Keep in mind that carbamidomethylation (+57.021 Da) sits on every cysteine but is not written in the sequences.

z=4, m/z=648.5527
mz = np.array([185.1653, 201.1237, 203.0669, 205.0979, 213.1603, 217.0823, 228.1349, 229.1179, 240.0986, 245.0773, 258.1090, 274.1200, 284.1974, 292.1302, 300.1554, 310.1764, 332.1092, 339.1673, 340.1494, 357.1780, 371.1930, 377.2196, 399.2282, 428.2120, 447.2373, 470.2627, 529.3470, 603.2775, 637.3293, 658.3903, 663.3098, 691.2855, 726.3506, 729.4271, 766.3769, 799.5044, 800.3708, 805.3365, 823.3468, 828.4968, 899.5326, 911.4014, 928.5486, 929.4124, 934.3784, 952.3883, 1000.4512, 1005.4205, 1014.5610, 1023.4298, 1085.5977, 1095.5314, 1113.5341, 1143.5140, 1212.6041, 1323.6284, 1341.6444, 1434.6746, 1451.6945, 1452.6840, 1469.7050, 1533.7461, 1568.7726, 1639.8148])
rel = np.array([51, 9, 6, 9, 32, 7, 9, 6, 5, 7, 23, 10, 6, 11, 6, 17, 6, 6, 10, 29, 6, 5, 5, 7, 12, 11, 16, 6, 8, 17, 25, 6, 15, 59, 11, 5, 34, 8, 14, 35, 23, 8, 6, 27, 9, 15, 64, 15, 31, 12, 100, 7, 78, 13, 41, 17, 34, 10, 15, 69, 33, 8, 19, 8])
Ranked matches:
* FGSLSESDEAVQEVLAEHSEHYK, 99%
Theoretical neutral mass: 2590.1823 Da
Matched intensity: 70%
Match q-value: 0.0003
Source protein: Gas vesicle synthesis protein GvpL/GvpF (SRIMR7_32510, A0ABY3ZAT2)
Location: 77-99
Taxon: Streptomyces rimosus
Observed mass: 2590.182 Da
Order not shown by the fragments: F1-G2, L4-D8, S19-E20, Y22-K23
Assignments:
- 185.1653: VL-CO internal
- 201.1237: SL internal
- 203.0669: SD internal
- 205.0979: b2
- 213.1603: VL internal
- 217.0823: SE internal
- 228.1349: VQ internal
- 229.1179: EV internal
- 240.0986: QE-H2O internal
- 245.0773: DE internal
- 258.1090: QE internal
- 274.1200: b3-H2O
- 284.1974: VLA internal
- 292.1302: b3
- 300.1554: EAV internal
- 310.1764: y2
- 332.1092: ESD internal
- 339.1673: VQE-H2O internal
- 357.1780: VQE internal
- 428.2120: EAVQ internal
- 447.2373: y3
- 470.2627: QEVL internal
- 603.2775: b6-H2O
- 663.3098: y5
- 726.3506: y12-H2O++
- 800.3708: y6
- 805.3365: b8-H2O
- 823.3468: b8
- 911.4014: y7-H2O
- 929.4124: y7
- 934.3784: b9-H2O
- 952.3883: b9
- 1000.4512: y8
- 1005.4205: b10-H2O
- 1023.4298: b10
- 1095.5314: y9-H2O
- 1113.5341: y9
- 1212.6041: y10
- 1323.6284: y11-H2O
- 1341.6444: y11
- 1451.6945: y12-H2O
- 1452.6840: y12-NH3
- 1469.7050: y12
- 1568.7726: y13
- 1639.8148: y14

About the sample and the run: Biological source: Streptomyces rimosus subsp. rimosus. Sample conditions: material: cells. The peptides come from proteins digested with trypsin. MS/MS acquired on Q Exactive HF. The peak lists were processed by MaxQuant, which moves fragments of known charge to their 1+ m/z.